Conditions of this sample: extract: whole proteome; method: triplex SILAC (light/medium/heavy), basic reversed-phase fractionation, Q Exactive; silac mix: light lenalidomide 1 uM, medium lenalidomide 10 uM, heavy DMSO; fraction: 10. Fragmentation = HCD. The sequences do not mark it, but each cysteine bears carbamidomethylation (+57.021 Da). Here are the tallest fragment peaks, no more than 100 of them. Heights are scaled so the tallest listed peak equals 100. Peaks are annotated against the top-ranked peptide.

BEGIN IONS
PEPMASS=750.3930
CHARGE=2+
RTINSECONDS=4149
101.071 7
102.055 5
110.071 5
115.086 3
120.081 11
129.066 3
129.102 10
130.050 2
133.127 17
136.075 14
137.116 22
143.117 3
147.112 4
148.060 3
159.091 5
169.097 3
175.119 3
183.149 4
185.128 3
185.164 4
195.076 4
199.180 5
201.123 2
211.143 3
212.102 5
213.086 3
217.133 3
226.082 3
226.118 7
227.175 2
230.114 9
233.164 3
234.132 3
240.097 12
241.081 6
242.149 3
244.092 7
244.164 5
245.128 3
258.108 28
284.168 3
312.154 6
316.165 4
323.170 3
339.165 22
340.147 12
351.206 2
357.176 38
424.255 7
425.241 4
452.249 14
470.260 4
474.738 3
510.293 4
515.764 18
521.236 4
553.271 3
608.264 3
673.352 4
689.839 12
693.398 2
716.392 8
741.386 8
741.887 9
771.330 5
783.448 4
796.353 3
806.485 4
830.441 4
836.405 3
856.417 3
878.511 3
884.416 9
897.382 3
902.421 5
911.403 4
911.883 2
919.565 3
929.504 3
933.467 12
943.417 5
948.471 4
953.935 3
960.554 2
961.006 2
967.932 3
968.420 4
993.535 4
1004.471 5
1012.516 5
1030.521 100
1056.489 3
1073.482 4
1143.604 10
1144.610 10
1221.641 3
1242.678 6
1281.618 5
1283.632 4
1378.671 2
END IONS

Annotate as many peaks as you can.
y1 at 147.112, y4 at 510.293, y5 at 673.352, y7 at 933.467, y8 at 1030.521, y8^2+ at 515.764, y9 at 1143.604, y10 at 1242.678, b2 at 258.108, b3 at 357.176, b4 at 470.260, y1-18 at 129.102, y8-18 at 1012.516, b2-18 at 240.097, b2-17 at 241.081, b3-18 at 339.165, b3-17 at 340.147, b4-18 at 452.249, a1 at 101.071, a2 at 230.114, parent-18^2+ at 741.386, IP-28 internal at 183.149, IP internal at 211.143, PPYY internal at 521.236, PPYYSY internal at 771.330, Imm-E at 102.055, Imm-Y at 136.075, parent-18^2+ isotope at 741.887, y9 isotope at 1144.610

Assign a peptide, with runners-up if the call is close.
1. QEVIPPYYSYLK, probability 99%

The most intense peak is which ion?
At m/z 1030.521: y8, corresponding to the last 8 residues (PPYYSYLK), charge 1+.